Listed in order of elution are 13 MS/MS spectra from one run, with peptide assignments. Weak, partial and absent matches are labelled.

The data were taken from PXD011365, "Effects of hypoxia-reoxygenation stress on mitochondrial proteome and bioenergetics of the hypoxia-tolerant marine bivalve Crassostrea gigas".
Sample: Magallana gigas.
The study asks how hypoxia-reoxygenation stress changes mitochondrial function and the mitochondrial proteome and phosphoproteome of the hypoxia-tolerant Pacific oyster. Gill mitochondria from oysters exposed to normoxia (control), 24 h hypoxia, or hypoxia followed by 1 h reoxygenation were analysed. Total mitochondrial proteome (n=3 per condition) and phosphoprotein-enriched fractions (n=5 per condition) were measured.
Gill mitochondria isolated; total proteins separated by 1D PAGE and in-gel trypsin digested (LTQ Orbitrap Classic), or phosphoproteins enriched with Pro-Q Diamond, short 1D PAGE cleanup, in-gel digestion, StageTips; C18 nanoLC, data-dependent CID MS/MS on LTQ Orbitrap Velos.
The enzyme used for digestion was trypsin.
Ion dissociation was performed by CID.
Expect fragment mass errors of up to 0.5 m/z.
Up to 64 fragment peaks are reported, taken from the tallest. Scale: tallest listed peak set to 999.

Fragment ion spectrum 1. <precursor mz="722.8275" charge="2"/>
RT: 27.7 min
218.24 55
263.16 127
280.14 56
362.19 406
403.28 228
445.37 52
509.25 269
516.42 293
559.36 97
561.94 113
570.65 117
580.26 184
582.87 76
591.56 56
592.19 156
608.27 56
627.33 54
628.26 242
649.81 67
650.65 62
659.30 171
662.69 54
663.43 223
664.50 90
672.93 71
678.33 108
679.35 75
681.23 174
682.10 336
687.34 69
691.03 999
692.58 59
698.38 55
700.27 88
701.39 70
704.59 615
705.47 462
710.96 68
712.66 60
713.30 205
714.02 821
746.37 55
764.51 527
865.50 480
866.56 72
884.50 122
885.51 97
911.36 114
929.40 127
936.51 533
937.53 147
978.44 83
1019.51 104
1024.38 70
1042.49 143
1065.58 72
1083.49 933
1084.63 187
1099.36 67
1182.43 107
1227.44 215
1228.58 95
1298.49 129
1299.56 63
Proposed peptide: MDVM(+31.99)ATTM(+15.99)LGQAK, probability 0.60; or M(+31.99)DVMATTM(+15.99)LGQAK, probability 0.25
Same sequence; the site is what is uncertain.
Measured neutral mass: 1443.640 Da
Peak identities under the best match:
- y2, 218.24
- y4, 403.28
- b4, 509.25
- y5, 516.42
- b5, 580.26
- y6, 663.43
- y6 iso1, 664.50
- b6, 681.23
- precursor-H2O++, 714.02
- y7-H2O, 746.37
- y7, 764.51
- y8, 865.50
- y8 iso1, 866.56
- b8-H2O, 911.36
- b8, 929.40
- y9, 936.51
- y9 iso1, 937.53
- b9-H2O, 1024.38
- b9, 1042.49
- b10, 1099.36
- b11, 1227.44
- b11 iso1, 1228.58
- b12, 1298.49
- b12 iso1, 1299.56

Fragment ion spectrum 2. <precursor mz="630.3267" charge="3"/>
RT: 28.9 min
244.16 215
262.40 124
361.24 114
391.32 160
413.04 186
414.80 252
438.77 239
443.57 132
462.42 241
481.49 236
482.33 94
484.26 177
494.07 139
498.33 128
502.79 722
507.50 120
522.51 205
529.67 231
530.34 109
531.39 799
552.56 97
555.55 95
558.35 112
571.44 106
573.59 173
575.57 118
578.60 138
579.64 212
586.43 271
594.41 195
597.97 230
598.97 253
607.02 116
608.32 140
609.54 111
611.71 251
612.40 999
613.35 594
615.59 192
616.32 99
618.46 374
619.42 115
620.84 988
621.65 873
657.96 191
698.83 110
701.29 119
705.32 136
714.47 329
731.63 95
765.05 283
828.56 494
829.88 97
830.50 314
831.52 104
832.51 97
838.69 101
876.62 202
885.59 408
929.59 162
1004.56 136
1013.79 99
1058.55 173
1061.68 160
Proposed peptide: RGPP(+15.99)GPP(+15.99)GQQGPVGLTGER, probability 0.60; or RGPP(+15.99)GP(+15.99)PGQQGPVGLTGER, probability 0.05
Same sequence; the site is what is uncertain.
Measured neutral mass: 1887.958 Da
Peak identities under the best match:
- y3, 361.24
- y9++, 443.57
- y4, 462.42
- b5, 481.49
- b5 iso1, 482.33
- b10-H2O++, 494.07
- b10++, 502.79
- y10++, 507.50
- b11++, 531.39
- y5, 575.57
- b14++, 657.96
- b15++, 714.47
- y7, 731.63
- b16++, 765.05
- y8, 828.56
- y17++, 838.69
- b9, 876.62
- y9, 885.59
- b10, 1004.56
- y10, 1013.79
- b11, 1061.68

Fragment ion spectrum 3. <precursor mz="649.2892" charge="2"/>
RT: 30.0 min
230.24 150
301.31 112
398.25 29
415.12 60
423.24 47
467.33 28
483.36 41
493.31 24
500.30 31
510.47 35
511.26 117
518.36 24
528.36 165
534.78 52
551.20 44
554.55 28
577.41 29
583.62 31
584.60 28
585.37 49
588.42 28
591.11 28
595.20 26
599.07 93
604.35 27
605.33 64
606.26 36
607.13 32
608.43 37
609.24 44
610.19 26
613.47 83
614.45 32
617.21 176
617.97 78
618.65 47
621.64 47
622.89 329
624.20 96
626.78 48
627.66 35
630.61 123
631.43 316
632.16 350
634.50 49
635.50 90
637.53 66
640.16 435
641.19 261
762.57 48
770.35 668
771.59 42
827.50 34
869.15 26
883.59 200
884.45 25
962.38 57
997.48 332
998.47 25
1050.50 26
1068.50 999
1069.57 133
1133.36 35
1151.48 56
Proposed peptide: TQANIEW(+31.99)M(+15.99)EK, probability 0.85
Calculated mass: 1296.5656 Da | Mass error: -1.4 ppm | Measured neutral mass: 1296.564 Da | Residues the ladder does not order: E6-W7, M8-E9
Peak identities:
- b2, 230.24
- b3, 301.31
- b4-NH3, 398.25
- b4, 415.12
- y3, 423.24
- a5, 500.30
- b5-NH3, 511.26
- b5, 528.36
- y9++, 599.07
- y4-NH3, 624.20
- precursor-H2O++, 640.16
- y5, 770.35
- y6, 883.59
- y6 iso1, 884.45
- y7, 997.48
- y7 iso1, 998.47
- y8-H2O, 1050.50
- y8, 1068.50
- y8 iso1, 1069.57
- b9-H2O, 1133.36
- b9, 1151.48

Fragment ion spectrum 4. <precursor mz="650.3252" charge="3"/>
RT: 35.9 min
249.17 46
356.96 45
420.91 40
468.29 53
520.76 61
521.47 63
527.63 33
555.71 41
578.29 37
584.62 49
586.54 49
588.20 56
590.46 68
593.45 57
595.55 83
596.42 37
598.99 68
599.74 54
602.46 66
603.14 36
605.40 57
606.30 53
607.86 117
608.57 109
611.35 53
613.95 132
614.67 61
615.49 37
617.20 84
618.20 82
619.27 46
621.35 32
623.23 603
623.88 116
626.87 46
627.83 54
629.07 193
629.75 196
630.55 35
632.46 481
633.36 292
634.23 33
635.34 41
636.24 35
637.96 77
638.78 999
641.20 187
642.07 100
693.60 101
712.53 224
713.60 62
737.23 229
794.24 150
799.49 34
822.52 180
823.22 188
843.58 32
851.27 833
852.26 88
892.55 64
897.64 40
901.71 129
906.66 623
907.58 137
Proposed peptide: M(+15.99)TGGNSW(+31.99)QQAKPVEIVR, probability 0.85
Calculated mass: 1947.9473 Da | Mass error: +3.3 ppm | Measured neutral mass: 1947.954 Da | Residues the ladder does not order: W7-K11, P12-R17
Peak identities:
- b2, 249.17
- y11++, 693.60
- y6, 712.53
- y6 iso1, 713.60
- y12++, 737.23
- y13++, 794.24
- y14++ or y7-H2O, 822.52
- y15++, 851.27
- y16++, 901.71

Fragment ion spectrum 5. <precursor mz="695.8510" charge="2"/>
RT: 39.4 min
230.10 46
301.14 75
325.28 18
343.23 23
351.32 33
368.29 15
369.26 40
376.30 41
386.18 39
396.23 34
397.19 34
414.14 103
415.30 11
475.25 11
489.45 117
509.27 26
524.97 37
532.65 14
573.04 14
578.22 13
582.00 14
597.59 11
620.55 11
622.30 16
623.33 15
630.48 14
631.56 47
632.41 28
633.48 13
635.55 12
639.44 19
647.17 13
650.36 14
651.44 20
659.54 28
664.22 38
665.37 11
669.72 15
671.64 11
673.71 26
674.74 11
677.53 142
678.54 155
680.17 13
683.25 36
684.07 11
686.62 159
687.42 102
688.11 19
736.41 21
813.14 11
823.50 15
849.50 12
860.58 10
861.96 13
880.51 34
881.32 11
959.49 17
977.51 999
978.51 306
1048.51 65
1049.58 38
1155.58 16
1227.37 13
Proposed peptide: LN(+0.98)NAPGSNFVSAAK, probability 0.75; or LNN(+0.98)APGSNFVSAAK, probability 0.20
Same sequence; the site is what is uncertain.
Measured neutral mass: 1389.687 Da
Peak identities under the best match:
- b3, 343.23
- y4, 376.30
- a4, 386.18
- b4-H2O, 396.23
- b4-NH3, 397.19
- b4, 414.14
- b4 iso1, 415.30
- y10++, 489.45
- y11++, 524.97
- precursor-H2O++, 686.62
- y7, 736.41
- y9, 880.51
- y9 iso1, 881.32
- y10, 977.51
- y10 iso1, 978.51
- y11, 1048.51
- y11 iso1, 1049.58

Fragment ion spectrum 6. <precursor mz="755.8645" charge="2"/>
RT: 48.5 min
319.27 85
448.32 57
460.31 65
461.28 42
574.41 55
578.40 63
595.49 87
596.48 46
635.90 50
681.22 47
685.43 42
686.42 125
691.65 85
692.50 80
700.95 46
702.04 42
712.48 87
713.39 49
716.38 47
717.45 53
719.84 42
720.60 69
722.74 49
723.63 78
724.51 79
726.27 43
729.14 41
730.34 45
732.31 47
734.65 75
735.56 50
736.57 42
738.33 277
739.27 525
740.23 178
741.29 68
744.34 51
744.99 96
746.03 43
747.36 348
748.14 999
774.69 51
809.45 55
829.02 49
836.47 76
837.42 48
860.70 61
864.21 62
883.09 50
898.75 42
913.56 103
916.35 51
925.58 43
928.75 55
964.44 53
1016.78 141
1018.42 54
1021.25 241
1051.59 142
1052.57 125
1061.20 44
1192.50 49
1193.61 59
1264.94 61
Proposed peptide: M(+15.99)VNVSQLQFEN(+0.98)GK, probability 0.95
Calculated mass: 1509.7133 Da | Mass error: +0.7 ppm | Measured neutral mass: 1509.714 Da | Residues the ladder does not order: M1-V4, S5-Q6, L7-Q8, N11-K13
Peak identities:
- y3, 319.27
- y4, 448.32
- b4, 460.31
- y5-NH3, 578.40
- y5, 595.49
- y7, 836.47
- y7 iso1, 837.42
- y9, 1051.59

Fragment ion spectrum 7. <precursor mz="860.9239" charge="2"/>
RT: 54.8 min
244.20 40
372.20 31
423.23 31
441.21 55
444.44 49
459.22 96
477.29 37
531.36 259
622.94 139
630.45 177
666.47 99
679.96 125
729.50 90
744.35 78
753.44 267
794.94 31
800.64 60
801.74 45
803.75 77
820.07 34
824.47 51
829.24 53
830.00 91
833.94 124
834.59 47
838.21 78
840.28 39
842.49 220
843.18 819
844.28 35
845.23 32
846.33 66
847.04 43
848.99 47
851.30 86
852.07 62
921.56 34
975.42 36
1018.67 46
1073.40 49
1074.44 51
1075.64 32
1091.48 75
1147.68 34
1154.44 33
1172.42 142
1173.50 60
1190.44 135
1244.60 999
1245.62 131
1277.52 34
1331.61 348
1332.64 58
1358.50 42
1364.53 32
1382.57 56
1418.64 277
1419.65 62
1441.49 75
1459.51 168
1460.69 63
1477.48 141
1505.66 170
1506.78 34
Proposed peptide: NTSSSPEW(+31.99)AVVSSLPK, probability 0.90
Calculated mass: 1719.8315 Da | Mass error: +1.0 ppm | Measured neutral mass: 1719.833 Da | Residues the ladder does not order: E7-A9, P15-K16
Peak identities:
- y2, 244.20
- b4-H2O, 372.20
- b5-H2O, 459.22
- y5, 531.36
- y11++, 622.94
- y6, 630.45
- y12++, 666.47
- y7, 729.50
- y14-H2O++, 744.35
- y14++, 753.44
- y15++, 803.75
- b9-NH3, 975.42
- b10-H2O, 1073.40
- b10-NH3, 1074.44
- b10-NH3 iso1, 1075.64
- b10, 1091.48
- y10, 1147.68
- b11-H2O, 1172.42
- b11, 1190.44
- y11, 1244.60
- y11 iso1, 1245.62
- b12, 1277.52
- y12, 1331.61
- y12 iso1, 1332.64
- b13, 1364.53
- y13, 1418.64
- y13 iso1, 1419.65
- b14-H2O, 1459.51
- b14, 1477.48
- y14, 1505.66
- y14 iso1, 1506.78

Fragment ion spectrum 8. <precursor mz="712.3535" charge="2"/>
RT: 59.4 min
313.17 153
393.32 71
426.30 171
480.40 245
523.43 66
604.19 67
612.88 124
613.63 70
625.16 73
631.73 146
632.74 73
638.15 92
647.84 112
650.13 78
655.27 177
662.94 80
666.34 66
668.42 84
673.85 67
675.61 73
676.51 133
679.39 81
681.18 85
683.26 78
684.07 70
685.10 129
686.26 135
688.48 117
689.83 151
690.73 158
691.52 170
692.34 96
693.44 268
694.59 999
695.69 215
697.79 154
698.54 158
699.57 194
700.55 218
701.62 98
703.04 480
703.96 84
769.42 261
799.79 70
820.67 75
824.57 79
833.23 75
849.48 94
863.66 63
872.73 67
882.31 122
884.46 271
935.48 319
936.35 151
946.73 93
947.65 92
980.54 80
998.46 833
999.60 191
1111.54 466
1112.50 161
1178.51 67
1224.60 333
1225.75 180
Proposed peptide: AQIINDAW(+31.99)SFAR, probability 0.90
Calculated mass: 1422.6892 Da | Mass error: +2.3 ppm | Measured neutral mass: 1422.692 Da | Residues the ladder does not order: A1-Q2, A7-W8, A11-R12
Peak identities:
- b3, 313.17
- y3, 393.32
- b4, 426.30
- y4, 480.40
- b5-NH3, 523.43
- y10++, 612.88
- b6, 655.27
- precursor-H2O++, 703.04
- y6, 769.42
- y7, 884.46
- y8, 998.46
- y8 iso1, 999.60
- y9, 1111.54
- y9 iso1, 1112.50
- b10, 1178.51
- y10, 1224.60
- y10 iso1, 1225.75

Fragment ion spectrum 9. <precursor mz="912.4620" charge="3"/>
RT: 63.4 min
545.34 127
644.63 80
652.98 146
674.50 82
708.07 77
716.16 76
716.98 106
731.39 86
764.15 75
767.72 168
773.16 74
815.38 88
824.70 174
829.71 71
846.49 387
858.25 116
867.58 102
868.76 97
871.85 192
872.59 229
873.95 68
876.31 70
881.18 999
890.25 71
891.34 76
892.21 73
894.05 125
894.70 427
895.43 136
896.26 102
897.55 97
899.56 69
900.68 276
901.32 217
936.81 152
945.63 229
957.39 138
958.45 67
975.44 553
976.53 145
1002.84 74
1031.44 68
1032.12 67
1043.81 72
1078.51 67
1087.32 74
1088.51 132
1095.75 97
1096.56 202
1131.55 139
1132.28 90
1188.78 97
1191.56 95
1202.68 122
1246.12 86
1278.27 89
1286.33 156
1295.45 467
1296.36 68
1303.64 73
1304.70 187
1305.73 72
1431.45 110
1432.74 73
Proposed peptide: GHLDNISNNLLIGATNIEN(+0.98)GEANNVK, probability 0.99
Calculated mass: 2734.3522 Da | Mass error: +4.4 ppm | Measured neutral mass: 2734.364 Da | Residues the ladder does not order: G1-I6, S7-L10, G13-A14, N24-V25
Peak identities:
- y5, 545.34
- b12++, 652.98
- y6, 674.50
- y7, 731.39
- b15++, 767.72
- y15++, 773.16
- b16++, 824.70
- y16++, 829.71
- y8, 846.49
- b17++, 881.18
- b18++, 945.63
- y9, 975.44
- y9 iso1, 976.53
- b20++, 1031.44
- y20++, 1043.81
- b10, 1078.51
- y10, 1088.51
- b22++, 1131.55
- b23++, 1188.78
- b11, 1191.56
- y11, 1202.68
- b25-H2O++, 1286.33
- b25++, 1295.45
- y12, 1303.64
- b12, 1304.70
- b12 iso1, 1305.73
- b14, 1432.74

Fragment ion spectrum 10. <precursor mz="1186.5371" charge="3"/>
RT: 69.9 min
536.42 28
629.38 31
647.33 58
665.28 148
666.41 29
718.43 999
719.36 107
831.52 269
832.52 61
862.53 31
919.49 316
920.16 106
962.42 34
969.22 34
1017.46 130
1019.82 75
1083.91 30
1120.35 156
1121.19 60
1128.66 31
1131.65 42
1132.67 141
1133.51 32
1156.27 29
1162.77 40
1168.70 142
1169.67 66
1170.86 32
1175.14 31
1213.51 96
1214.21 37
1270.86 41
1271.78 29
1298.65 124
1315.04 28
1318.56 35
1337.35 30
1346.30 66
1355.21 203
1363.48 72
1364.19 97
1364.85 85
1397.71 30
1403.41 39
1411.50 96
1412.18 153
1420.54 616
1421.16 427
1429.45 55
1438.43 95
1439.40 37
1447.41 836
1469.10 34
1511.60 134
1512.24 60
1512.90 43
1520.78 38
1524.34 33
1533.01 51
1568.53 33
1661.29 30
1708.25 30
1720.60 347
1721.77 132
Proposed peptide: TSSFLEPAEGLGEDSTVNM(+15.99)DNNSESVIPQGAW(+31.99)K, probability 0.35
Measured neutral mass: 3556.589 Da
Peak identities:
- b5, 536.42
- b6-H2O, 647.33
- b6, 665.28
- b6 iso1, 666.41
- y6, 718.43
- y6 iso1, 719.36
- y7, 831.52
- y7 iso1, 832.52
- y15++, 862.53
- y16++, 919.49
- b9, 962.42
- y17++, 969.22
- y9, 1017.46
- y20++, 1120.35
- y10-H2O, 1128.66
- b11, 1132.67
- b11 iso1, 1133.51
- y22++, 1213.51
- y24++, 1298.65
- b13, 1318.56
- b26-H2O++, 1355.21
- y25++, 1363.48
- b26++, 1364.19
- b27++, 1420.54
- y27-H2O++, 1438.43
- y27++, 1447.41
- y28++, 1511.60
- b15, 1520.78
- b29-H2O++, 1524.34
- y29++, 1568.53

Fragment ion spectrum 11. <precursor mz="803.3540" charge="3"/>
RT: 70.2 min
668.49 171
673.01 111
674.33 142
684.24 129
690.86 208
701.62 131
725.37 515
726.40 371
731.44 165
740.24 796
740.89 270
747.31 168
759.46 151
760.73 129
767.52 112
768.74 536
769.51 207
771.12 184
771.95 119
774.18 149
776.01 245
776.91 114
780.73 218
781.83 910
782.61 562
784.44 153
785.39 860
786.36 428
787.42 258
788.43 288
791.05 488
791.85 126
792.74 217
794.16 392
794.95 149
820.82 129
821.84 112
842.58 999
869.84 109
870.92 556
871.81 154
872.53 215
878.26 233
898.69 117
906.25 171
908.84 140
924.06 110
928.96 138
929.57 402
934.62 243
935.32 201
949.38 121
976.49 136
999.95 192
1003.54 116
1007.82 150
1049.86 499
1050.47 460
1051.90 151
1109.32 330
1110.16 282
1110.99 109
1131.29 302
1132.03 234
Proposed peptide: M(+15.99)RDEEDEIW(+31.99)AGVGFGPNFYK, probability 0.30
Measured neutral mass: 2407.040 Da
Peak identities:
- y5, 668.49
- b11++, 690.86
- y6, 725.37
- b12++, 740.24
- b13++, 768.74
- b14++, 842.58
- b15++, 870.92
- y7, 872.53
- y8, 929.57
- b17++, 976.49
- b18++, 1049.86
- y19++ or b19++, 1131.29

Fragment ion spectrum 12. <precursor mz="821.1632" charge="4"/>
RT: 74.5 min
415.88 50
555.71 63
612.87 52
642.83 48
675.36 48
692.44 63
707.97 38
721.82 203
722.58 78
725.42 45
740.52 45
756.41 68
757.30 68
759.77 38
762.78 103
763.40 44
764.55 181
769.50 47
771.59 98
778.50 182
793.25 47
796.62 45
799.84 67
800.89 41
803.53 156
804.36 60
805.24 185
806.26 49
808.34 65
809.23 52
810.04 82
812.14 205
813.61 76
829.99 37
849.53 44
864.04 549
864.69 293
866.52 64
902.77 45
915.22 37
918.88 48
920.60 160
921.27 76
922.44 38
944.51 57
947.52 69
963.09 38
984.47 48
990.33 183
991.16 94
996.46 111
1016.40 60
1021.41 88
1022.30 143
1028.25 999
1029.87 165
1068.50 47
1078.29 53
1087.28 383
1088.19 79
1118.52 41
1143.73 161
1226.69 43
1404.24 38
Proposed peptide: AELEKDYM(+15.99)IDW(+31.99)ITNQVVQNITPDLEKK, probability 0.90
Calculated mass: 3280.6173 Da | Mass error: +1.9 ppm | Measured neutral mass: 3280.624 Da | Residues the ladder does not order: A1-E2, L3-Y7, T13-N14, V16-I20, T21-K27
Peak identities:
- b10++, 612.87
- y12++, 692.44
- b11++, 721.82
- y13++, 756.41
- y19+++, 762.78
- b12++, 778.50
- y20+++, 812.14
- b7, 849.53
- y15++, 864.04
- y16++, 920.60
- y24+++ or b16-H2O++, 990.33
- b8, 996.46
- y25+++, 1028.25
- y17++, 1029.87
- y18++, 1087.28
- y19++, 1143.73
- b20++, 1226.69

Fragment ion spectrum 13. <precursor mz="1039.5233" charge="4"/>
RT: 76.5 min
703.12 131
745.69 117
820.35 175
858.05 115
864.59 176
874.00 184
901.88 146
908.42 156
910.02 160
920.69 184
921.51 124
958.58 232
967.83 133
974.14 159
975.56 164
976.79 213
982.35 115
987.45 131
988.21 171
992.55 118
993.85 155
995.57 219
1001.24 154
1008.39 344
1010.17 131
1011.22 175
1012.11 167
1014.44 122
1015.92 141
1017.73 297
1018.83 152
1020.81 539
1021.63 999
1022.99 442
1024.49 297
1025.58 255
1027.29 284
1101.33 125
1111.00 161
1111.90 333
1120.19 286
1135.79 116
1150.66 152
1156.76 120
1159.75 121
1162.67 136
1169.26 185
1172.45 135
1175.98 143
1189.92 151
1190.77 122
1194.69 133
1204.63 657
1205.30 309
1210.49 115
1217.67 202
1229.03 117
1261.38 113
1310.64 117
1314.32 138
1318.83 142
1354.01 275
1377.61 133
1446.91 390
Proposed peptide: LRDNVFLFQGAGEANLGIATLLSLAM(+15.99)QEEGATKEEADSK via the M+2 peak, probability 0.75; or LRDNVFLFQGAGEAN(+0.98)LGIATLLSLAM(+15.99)QEEGATKEEADSK via the M+1 peak, probability 0.05
A deamidated peptide is hard to tell from a heavier isotope of the unmodified one.
Measured neutral mass: 4154.064 Da (M+2 peak)
Peak identities under the best match:
- b18++, 958.58
- b21++, 1101.33
- y23++, 1204.63
- y24++, 1261.38
- y26++, 1354.01
- y28++, 1446.91